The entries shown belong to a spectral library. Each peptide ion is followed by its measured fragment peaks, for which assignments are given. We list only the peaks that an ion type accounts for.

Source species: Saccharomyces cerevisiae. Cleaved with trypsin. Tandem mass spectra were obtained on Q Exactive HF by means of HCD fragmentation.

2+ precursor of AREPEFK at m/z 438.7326
101.107:2 <Imm-K>
102.055:6 <Imm-E>
120.081:51 <Imm-F>
129.102:63 <y1-H2O>
130.086:35 <y1-NH3>
147.113:46 <y1>
199.108:2 <EP-CO internal>
209.093:2 <EP-H2O internal>
211.120:10 <b2-NH3>
227.103:6 <EP internal>
227.623:3 <b4++>
228.147:9 <b2>
276.171:6 <y2-H2O>
292.144:3 <b5++>
294.181:44 <y2>
329.195:6 <a3>
340.164:3 <b3-NH3>
357.188:19 <b3>
405.211:2 <y3-H2O>
429.730:3 <parent-H2O++>
454.240:5 <b4>
520.277:5 <y4>
555.289:31 <a5>
583.283:100 <b5>
631.309:3 <y5-H2O>
649.324:2 <y5>
702.355:23 <a6>
730.353:21 <b6>
Confidence in the match: 98%

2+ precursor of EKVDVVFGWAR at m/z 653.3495
102.055:8 <a1>
120.081:100 <Imm-F>
159.092:18 <Imm-W>
175.119:19 <y1>
240.134:38 <b2-H2O>
258.145:11 <b2>
339.204:9 <b3-H2O>
357.215:12 <b3>
454.230:8 <b4-H2O>
489.256:10 <y4>
636.325:20 <y5>
735.394:24 <y6>
834.464:19 <y7>
949.489:33 <y8>
1048.558:30 <y9>
Confidence in the match: 99%

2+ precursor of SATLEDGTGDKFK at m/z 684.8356
102.055:13 <Imm-E>
120.081:12 <Imm-F>
129.102:86 <y1-H2O>
130.087:29 <y1-NH3>
131.082:69 <a2>
147.113:53 <y1>
159.077:78 <b2>
173.092:10 <AT internal>
187.144:91 <TL-CO internal>
197.128:13 <TL-H2O internal>
215.139:53 <TL internal>
216.098:9 <GTG internal>
217.082:13 <ED-CO internal>
232.129:9 <a3>
242.114:77 <b3-H2O>
244.130:11 <DK internal>
245.077:16 <ED internal>
260.124:100 <b3>
294.182:27 <y2>
355.198:33 <b4-H2O>
422.276:30 <y3>
448.216:34 <GDKF internal>
489.731:10 <y9-H2O++>
555.278:11 <y10++>
594.327:17 <y5>
596.796:9 <y11-H2O++>
605.803:13 <y11++>
676.320:24 <parent-NH3++>
695.377:10 <y6>
752.395:55 <y7>
867.421:57 <y8>
978.454:26 <y9-H2O>
996.464:68 <y9>
1109.550:24 <y10>
1210.601:12 <y11>
Confidence in the match: 99%